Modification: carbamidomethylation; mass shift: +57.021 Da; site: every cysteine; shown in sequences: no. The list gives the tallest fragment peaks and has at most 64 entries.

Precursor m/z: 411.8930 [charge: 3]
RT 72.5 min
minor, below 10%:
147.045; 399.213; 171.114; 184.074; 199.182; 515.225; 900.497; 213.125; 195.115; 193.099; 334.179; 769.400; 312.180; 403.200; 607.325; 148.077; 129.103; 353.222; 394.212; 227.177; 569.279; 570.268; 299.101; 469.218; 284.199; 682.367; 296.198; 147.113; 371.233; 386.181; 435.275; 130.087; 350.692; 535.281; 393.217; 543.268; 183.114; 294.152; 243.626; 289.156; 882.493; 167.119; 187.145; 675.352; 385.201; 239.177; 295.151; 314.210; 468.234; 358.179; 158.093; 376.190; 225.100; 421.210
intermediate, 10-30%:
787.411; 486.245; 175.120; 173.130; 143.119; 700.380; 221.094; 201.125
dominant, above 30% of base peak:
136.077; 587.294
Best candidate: YGLLSLTSSHR 99%
Formula: C54H88N16O17
Mass error: +4.7 ppm
Intensity explained: 81%
Bonds covered: 9 of 10
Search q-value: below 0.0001
Neutral mass: 1232.657 Da
Order taken from the database: Y1-G2
Peak identities: {"y1": 175.120, "y2": 312.180, "y3": 399.213, "y4": 486.245, "y4^2": 243.626, "y5": 587.294, "y5^2": 294.152, "y6": 700.380, "y6^2": 350.692, "y7": 787.411, "y7^2": 394.212, "y8": 900.497, "b2": 221.094, "b3": 334.179, "y1-NH3": 158.093, "y2-NH3": 295.151, "y4-H2O": 468.234, "y4-NH3": 469.218, "y5-H2O": 569.279, "y5-NH3": 570.268, "y6-H2O": 682.367, "y7-H2O": 769.400, "y7-H2O^2": 385.201, "y8-H2O": 882.493, "a2": 193.099, "GL-CO internal": 143.119, "GL internal": 171.114, "LS-CO internal": 173.130, "LS-H2O internal": 183.114, "LL-CO internal": 199.182, "LS internal": 201.125, "SH internal": 225.100, "LL internal": 227.177, "GLL internal": 284.199, "LLS-H2O internal": 296.198, "LLS internal": 314.210, "GLLS internal": 371.233, "Imm-Y": 136.077}

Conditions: Source species: Bombyx mori. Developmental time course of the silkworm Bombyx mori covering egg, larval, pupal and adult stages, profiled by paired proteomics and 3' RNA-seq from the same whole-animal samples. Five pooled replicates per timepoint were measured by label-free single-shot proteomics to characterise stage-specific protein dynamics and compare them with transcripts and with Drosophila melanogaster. The sample: material: whole animal; time: egg, freshly laid (white); stage: egg. Protease for the digest: trypsin. The spectra come from Orbitrap Exploris 480, and fragmentation was by HCD.